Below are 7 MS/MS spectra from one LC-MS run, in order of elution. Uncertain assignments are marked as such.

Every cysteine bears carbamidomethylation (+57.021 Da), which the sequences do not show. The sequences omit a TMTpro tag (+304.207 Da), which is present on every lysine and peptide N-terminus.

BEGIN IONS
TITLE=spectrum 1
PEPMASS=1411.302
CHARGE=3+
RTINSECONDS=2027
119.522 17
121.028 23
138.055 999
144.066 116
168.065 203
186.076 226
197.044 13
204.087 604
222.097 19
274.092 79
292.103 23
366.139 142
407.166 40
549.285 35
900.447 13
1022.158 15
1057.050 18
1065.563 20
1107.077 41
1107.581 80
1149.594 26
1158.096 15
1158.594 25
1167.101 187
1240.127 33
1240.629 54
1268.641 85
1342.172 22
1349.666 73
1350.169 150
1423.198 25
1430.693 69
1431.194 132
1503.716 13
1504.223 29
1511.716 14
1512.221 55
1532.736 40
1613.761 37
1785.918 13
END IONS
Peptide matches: no confident match

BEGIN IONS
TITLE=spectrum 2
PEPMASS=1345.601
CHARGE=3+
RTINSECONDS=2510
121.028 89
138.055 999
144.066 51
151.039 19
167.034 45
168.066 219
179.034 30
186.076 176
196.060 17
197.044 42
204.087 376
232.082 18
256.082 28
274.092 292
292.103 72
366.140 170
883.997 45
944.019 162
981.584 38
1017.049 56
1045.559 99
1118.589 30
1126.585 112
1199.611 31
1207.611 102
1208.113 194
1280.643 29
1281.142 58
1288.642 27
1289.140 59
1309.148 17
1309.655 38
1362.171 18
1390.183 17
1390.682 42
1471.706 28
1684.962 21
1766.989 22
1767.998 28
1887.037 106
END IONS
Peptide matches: unidentified

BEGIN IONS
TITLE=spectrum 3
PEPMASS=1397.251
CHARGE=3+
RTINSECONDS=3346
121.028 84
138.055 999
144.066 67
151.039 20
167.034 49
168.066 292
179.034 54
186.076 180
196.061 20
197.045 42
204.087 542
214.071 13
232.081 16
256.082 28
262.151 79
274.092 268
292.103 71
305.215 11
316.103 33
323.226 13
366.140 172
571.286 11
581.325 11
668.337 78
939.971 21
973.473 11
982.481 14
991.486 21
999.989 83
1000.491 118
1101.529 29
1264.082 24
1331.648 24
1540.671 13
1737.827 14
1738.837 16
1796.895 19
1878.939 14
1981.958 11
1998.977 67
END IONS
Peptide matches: unknown

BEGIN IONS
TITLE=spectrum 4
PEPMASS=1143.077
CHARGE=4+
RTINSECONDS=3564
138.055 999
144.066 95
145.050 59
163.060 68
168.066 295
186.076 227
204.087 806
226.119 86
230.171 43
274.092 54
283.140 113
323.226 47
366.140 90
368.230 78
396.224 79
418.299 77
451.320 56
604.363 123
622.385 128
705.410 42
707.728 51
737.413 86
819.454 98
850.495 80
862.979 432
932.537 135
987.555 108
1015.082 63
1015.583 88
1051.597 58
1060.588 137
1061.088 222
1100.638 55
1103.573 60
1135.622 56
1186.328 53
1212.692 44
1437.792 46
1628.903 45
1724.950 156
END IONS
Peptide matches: no peptide assigned

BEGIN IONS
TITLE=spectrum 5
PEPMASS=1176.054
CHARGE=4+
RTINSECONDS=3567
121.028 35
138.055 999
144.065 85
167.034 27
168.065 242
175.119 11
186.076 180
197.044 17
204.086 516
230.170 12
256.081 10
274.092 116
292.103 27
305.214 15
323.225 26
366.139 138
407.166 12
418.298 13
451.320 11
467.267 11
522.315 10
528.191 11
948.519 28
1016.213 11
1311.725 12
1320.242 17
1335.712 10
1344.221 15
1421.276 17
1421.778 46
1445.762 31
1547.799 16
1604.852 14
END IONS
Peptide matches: none found

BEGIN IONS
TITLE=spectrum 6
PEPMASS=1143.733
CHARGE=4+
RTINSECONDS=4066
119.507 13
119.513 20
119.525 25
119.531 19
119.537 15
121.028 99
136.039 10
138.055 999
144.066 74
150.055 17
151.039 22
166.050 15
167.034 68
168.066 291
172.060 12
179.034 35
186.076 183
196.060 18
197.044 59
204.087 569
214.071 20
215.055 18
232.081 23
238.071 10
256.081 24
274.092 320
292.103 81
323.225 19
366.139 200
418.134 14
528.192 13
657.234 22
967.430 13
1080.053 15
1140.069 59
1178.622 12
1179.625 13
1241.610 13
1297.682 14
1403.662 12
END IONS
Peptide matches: no peptide assigned

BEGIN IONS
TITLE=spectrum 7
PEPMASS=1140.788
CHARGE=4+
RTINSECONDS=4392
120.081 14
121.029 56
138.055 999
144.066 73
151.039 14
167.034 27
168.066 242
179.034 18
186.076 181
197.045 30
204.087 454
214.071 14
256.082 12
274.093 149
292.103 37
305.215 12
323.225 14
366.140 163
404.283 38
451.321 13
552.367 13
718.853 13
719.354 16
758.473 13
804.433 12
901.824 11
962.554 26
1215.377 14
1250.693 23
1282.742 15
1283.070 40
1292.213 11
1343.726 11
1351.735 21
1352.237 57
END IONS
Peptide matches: unknown

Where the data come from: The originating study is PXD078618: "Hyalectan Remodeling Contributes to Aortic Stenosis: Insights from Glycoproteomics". Origin (species): Homo sapiens. Experimental condition: material: aortic valve leaflet; extract: guanidine HCl extract, glycopeptide enriched (HILIC-Z); multiplexed groups: control valve, noncalcified and calcified regions of diseased valve, pooled reference. The peptides result from digestion with trypsin. The peptide ions were fragmented by HCD; the mass spectrometer was Orbitrap Ascend.